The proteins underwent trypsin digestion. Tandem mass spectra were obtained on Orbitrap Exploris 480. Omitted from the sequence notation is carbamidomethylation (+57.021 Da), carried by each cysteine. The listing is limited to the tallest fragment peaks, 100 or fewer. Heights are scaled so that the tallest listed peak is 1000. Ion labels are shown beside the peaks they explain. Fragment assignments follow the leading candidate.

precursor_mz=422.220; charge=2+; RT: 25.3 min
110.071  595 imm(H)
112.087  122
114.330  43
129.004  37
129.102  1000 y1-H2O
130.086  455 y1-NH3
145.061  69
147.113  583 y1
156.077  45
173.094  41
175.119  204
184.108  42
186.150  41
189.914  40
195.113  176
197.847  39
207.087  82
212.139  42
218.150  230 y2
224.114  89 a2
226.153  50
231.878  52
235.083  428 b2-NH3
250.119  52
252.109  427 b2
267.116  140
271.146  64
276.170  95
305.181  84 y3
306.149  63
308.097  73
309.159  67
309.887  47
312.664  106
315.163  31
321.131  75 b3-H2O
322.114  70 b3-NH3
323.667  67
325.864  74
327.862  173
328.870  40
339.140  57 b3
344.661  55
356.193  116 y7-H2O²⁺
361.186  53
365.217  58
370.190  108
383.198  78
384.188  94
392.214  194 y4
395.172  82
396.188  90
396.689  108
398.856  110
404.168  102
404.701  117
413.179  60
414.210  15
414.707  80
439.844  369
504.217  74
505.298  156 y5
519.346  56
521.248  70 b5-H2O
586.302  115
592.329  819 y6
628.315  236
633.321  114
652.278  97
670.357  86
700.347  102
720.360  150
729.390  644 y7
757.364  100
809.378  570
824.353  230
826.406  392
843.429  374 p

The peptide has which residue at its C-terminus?
K = lysine.

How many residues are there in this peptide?
Peptide length = 8 residues.

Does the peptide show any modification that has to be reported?
No, nothing to report.

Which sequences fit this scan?
NHSISSAK, confident, 99%

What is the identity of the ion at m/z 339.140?
The peak at m/z 339.140 is assigned to b3, which represents the first 3 residues (NHS), charge 1+.

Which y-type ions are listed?
y1, y2, y3, y4, y5, y6 and y7.

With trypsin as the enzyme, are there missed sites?
There are none.

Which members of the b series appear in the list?
b2 and b3.